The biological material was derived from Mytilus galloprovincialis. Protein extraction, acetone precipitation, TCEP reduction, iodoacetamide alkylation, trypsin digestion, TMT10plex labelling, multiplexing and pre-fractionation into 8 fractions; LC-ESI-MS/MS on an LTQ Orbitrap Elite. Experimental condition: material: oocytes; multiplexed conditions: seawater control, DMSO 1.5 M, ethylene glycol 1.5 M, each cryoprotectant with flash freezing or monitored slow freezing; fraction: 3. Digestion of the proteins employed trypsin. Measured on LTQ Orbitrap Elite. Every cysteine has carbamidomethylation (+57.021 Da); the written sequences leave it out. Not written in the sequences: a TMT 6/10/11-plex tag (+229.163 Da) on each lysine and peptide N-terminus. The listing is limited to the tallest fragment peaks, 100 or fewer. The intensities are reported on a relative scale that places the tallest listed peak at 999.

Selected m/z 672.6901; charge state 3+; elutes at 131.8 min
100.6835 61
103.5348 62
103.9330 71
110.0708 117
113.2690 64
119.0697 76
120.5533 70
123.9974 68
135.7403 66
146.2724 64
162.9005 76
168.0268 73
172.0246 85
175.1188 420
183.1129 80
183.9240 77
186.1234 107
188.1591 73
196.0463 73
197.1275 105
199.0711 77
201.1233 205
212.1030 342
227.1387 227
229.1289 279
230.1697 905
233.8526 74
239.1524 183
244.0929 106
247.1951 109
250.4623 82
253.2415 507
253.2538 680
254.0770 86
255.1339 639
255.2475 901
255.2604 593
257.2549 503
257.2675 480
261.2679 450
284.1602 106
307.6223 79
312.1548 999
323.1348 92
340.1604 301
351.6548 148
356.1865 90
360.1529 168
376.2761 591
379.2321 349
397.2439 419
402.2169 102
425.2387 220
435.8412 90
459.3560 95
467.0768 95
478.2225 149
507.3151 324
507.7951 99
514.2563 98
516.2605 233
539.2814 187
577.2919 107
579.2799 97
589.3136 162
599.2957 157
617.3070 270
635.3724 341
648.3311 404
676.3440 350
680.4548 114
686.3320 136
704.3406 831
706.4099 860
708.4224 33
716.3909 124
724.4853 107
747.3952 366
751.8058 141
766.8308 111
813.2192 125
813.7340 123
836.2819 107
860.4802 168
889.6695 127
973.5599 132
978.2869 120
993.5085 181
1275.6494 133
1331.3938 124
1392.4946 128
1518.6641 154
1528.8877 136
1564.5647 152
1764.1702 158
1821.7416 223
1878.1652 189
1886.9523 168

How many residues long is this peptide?
Number of residues: 17.

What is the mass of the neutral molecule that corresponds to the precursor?
2015.048 Da, found by subtracting 1.00728 from the m/z and multiplying the difference by 3.

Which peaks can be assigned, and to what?
ion	m/z
whole tag	230.1697
b5	704.3406
y1	175.1188
y6	648.3311
y7	747.3952
a5	676.3440
b4	617.3070
b3	516.2605
y3-NH3	360.1529
y8	860.4802
a4	589.3136
b4-H2O	599.2957
y4	478.2225
b5-H2O	686.3320
y9	973.5599
y5	577.2919
b2	402.2169

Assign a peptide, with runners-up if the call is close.
GDNTSPNQLLVAVTSDR
Estimated confidence: 99%